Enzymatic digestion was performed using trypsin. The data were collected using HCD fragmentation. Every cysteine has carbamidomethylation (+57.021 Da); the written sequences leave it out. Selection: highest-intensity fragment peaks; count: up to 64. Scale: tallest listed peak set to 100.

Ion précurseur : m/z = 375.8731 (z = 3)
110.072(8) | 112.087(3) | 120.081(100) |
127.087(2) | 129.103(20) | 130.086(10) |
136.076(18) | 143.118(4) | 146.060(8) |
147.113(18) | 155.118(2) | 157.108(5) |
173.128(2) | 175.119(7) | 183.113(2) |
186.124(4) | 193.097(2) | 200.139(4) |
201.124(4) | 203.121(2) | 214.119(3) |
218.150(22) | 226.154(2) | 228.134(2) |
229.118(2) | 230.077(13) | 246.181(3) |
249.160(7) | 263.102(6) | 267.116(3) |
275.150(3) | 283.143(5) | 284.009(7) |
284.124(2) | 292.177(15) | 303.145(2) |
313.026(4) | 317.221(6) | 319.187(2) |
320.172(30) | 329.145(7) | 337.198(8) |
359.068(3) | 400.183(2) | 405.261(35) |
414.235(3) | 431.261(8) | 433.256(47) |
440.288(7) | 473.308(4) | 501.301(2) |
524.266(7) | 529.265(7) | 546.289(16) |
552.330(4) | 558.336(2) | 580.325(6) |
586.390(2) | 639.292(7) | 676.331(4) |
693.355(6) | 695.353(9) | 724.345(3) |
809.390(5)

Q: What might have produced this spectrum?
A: {"RYIFDNVAK": "confident"}

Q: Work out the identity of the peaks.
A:
| m/z | ion |
|---|---|
| 112.09 | immonium R-NH3 |
| 120.08 | immonium F |
| 129.10 | y1-H2O |
| 130.09 | y1-NH3 |
| 136.08 | immonium Y |
| 147.11 | y1 |
| 186.12 | int NV-CO |
| 200.14 | y2-H2O |
| 201.12 | y2-NH3 |
| 214.12 | int NV |
| 218.15 | y2 |
| 230.08 | int DN |
| 263.10 | int FD |
| 292.18 | a2 |
| 303.15 | b2-NH3 |
| 317.22 | y3 |
| 320.17 | b2 |
| 329.15 | int DNV |
| 400.18 | int DNVA |
| 405.26 | a3 |
| 414.24 | y4-NH3 |
| 431.26 | y4 |
| 433.26 | b3 |
| 529.27 | y5-NH3 |
| 546.29 | y5 |
| 552.33 | a4 |
| 580.33 | b4 |
| 676.33 | y6-NH3 |
| 693.36 | y6 |
| 695.35 | b5 |
| 809.39 | b6 |

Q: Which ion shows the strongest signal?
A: m/z 120.081 corresponds to immonium F, i.e. the immonium ion of phenylalanine.

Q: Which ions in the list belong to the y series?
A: y1, y2, y3, y4, y5 and y6.